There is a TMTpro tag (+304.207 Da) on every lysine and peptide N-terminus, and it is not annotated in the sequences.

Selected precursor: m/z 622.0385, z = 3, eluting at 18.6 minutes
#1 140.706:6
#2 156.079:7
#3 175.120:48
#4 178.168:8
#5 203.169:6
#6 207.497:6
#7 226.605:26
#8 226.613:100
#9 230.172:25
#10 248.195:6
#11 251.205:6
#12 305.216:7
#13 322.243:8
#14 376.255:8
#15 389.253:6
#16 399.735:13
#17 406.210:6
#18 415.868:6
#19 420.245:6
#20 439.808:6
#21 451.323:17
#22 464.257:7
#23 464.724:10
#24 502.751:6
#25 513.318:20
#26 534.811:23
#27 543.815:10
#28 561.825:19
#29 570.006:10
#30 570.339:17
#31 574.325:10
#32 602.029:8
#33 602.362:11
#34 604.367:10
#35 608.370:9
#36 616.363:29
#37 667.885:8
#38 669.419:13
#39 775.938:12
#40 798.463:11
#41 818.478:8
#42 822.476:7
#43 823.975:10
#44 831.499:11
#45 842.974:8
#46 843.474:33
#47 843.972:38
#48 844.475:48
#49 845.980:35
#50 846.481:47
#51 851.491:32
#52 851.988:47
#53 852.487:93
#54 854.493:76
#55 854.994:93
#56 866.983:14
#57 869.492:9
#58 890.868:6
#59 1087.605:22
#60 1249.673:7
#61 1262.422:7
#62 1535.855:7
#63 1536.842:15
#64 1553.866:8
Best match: AKEEERPQIR
Probability: 90%
Formula: C68[13C]14H140N20[15N]4O24; Calculated monoisotopic mass: 1863.0823 Da; Error: +6.1 ppm; Protein: Unconventional myosin-Va (Myo5a, Q99104); Protein's organism: Mus musculus; Measured neutral mass: 1863.094 Da
Annotation: 175.120 = y1; 305.216 = whole tag; 376.255 = b1; 399.735 = y6^2+; 464.257 = y7^2+; 513.318 = y4; 616.363 = precursor-17^3+; 667.885 = b6-17^2+; 669.419 = y5; 798.463 = y6

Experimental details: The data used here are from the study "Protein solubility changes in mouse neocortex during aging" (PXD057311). Source organism: Mus musculus. Sample conditions: run type: fraction series; material: neocortex; fraction: basic pH fraction 64. The peptides result from digestion with trypsin. Setup: Orbitrap Exploris 480, HCD.